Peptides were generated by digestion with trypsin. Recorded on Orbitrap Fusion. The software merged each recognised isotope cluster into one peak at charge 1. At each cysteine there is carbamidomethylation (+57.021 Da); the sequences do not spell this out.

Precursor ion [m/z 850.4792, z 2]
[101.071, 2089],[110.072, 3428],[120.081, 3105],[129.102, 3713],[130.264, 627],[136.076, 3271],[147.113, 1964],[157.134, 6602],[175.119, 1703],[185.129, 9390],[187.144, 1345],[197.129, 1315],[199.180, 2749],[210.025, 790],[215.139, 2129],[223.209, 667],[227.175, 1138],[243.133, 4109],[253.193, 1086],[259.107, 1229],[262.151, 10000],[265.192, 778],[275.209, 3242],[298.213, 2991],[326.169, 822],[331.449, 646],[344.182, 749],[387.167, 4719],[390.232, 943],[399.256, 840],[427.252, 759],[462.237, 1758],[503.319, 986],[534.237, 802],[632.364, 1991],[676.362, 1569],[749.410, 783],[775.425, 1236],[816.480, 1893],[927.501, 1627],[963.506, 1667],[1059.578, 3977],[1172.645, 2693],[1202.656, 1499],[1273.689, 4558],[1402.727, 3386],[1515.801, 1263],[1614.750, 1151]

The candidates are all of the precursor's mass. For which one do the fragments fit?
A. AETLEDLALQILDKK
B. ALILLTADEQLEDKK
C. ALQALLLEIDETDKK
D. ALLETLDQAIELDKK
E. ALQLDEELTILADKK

D. Ion types: b and y; matched: 4 for A, 8 for B, 5 for C, 14 for D and 5 for E.

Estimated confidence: firm
Peak annotations: 147.113 y1 | 275.209 y2 | 390.232 y3 | 503.319 y4 | 632.364 y5 | 816.480 y7 | 1059.578 y9 | 1172.645 y10 | 1273.689 y11 | 1402.727 y12 | 1515.801 y13 | 185.129 b2 | 298.213 b3 | 427.252 b4 | 129.102 y1-H2O | 927.501 y8-NH3 | 749.410 y13-H2O++ | 157.134 a2 | 399.256 a4 | 187.144 int(TL-CO) | 197.129 int(TL-H2O) | 199.180 int(LL-CO) | 215.139 int(TL) | 227.175 int(LL) | 243.133 int(LE) | 326.169 int(LET-H2O) | 344.182 int(LET) | 101.071 imm. Q